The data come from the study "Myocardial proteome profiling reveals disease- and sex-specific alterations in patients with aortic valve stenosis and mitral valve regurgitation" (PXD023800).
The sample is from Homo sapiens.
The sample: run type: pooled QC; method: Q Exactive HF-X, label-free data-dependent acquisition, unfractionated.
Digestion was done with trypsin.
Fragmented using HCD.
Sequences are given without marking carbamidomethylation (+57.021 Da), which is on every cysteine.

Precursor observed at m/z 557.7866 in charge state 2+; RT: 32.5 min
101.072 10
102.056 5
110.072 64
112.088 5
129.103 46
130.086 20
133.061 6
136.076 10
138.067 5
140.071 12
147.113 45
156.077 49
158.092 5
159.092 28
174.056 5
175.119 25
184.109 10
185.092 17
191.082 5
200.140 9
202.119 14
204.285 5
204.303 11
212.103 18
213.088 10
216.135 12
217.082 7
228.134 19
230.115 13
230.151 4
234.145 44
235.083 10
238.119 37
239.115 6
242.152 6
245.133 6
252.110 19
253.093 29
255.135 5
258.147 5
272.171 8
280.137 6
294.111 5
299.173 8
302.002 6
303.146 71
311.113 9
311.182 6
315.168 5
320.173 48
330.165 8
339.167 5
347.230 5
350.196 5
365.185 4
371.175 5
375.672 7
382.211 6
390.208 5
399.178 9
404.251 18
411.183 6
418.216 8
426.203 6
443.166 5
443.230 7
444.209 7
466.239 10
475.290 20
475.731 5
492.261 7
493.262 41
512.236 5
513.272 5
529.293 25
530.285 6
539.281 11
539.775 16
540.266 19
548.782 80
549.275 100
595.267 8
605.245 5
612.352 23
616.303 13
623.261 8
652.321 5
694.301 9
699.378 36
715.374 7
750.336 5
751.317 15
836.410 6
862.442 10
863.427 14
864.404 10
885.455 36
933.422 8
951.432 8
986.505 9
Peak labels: a1 (101.072); imm(H) (110.072); y1-H2O (129.103); y1-NH3 (130.086); y1 (147.113); imm(W) (159.092); a2 (202.119); b2-H2O (212.103); b2-NH3 (213.088); y2-H2O (216.135); b2 (230.115); y2 (234.145); internal-AGI (242.152); internal-GIS (258.147); y3 (347.230); y7++ (350.196); b7-H2O++ (375.672); y4 (404.251); y8++ (443.230); y5 (475.290); b9-H2O++ (475.731); parent-H2O++ (548.782); parent-NH3++ (549.275); y6 (612.352); b5-NH3 (623.261); b6-NH3 (694.301); y7 (699.378); b7-H2O (750.336); b7-NH3 (751.317); b8-H2O (863.427); b8-NH3 (864.404); y8 (885.455); b9-NH3 (951.432); y9 (986.505)
Peptide matches:
1) QTWSHAGISK (0.99)
Modified residues: none | Elemental formula: C49H75N15O15 | Precursor error: +1.7 ppm | Explained intensity: 49% | Cleavages seen: 9 of 9 | From protein: Titin (TTN, Q8WZ42) | Residues: 28434-28443 | Neutral mass: 1113.559 Da | Specificity: one end was not made by the enzyme